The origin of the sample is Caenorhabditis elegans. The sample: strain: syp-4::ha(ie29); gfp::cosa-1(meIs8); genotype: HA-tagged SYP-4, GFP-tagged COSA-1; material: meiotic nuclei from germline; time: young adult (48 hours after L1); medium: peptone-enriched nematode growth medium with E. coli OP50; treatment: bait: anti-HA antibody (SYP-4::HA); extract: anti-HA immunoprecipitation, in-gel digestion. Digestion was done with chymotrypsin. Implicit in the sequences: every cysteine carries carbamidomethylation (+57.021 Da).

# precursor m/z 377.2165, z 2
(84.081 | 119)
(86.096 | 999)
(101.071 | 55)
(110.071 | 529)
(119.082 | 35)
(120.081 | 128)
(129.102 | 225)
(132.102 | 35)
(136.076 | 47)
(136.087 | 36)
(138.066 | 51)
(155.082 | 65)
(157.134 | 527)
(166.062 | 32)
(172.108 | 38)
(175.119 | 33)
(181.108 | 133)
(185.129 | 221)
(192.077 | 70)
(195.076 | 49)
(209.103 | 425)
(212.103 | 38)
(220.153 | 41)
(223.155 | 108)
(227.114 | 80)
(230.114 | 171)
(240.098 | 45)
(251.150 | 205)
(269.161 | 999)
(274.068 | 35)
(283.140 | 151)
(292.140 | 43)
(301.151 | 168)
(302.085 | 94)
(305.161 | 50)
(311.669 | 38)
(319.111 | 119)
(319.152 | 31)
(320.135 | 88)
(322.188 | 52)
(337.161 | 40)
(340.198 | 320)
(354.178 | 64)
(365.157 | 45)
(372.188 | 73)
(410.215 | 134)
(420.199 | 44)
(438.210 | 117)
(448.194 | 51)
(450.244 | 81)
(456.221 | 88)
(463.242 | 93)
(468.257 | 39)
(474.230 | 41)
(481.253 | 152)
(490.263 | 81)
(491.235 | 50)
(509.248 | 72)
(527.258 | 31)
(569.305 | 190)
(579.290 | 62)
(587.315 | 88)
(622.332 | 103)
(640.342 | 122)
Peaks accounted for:
86.10	L/I immonium
269.16	y2
110.07	H immonium
157.13	a2
209.10	int(AH)
340.20	y3
185.13	b2
251.15	y2-H2O
569.31	y5
230.11	int(TQ)
301.15	int(ATQ)
283.14	int(ATQ-H2O)
181.11	int(AH-CO)
640.34	y6
438.21	int(TQAH)
622.33	b6
450.24	y4-H2O
372.19	int(ATQA)
101.07	Q immonium
322.19	y3-H2O
337.16	int(QAH)
468.26	y4
212.10	int(TQ-H2O)
311.67	b6^2+
132.10	y1
Top hit: LATQAHL
Probability correct: 99%
Mods: none
Elemental formula: C33H56N10O10
Calculated mass: 752.4181 Da
Mass error: +0.5 ppm
Explained intensity: 68%
Cleavages seen: 6 of 6
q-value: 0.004
Protein: Small ribosomal subunit protein uS2 (rps-0, P46769)
Residues whose order the peaks leave open: none